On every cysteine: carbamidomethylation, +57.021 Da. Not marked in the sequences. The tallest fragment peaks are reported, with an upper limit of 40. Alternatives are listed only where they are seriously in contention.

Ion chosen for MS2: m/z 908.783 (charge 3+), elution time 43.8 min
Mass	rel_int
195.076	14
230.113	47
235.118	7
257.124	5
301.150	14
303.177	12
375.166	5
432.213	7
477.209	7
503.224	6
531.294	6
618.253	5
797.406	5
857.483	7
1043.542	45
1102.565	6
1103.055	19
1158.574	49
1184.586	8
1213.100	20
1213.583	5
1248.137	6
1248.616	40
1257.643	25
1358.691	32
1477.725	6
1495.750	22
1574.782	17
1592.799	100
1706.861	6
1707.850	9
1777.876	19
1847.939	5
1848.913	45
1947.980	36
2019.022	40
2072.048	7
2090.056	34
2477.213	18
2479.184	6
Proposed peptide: TQAGYNAAVAANPHTVN(deam)GENIVVEQR (firm)
PTMs: deamidation on N17
Elemental formula: C115H182N36O41
Monoisotopic mass: 2723.3263 Da
Order not fixed by the main ion series: T1-Q2, G4-Y5, G18-E19, N20-V22, V23-E24, Q25-R26
Ions assigned: 1592.799 is y14+, 1158.574 is y10+, 230.113 is b2+, 1848.913 is y17+, 1043.542 is y9+, 2019.022 is y19+, 1947.980 is y18+, 2090.056 is y20+, 1358.691 is y12+, 1257.643 is y11+, 1495.750 is y13+, 1777.876 is y16+, 2477.213 is y24-H2O+, 1574.782 is y14-H2O+, 301.150 is b3+, 303.177 is y2+, 1707.850 is y15+ iso1, 857.483 is y7+, 235.118 is internal-PH, 2072.048 is y20-H2O+, 1706.861 is y15+, 531.294 is y4+, 1477.725 is y13-H2O+, 1102.565 is y21++, 503.224 is b5-H2O+, 618.253 is b6-NH3+, 257.124 is internal-QAG

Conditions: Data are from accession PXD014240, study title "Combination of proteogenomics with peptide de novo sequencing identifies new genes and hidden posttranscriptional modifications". The sample derives from Sordaria macrospora. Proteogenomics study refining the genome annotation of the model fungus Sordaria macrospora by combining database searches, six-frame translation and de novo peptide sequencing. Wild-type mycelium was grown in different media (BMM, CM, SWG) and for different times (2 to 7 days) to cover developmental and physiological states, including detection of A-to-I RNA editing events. Proteins were proteolysed with trypsin.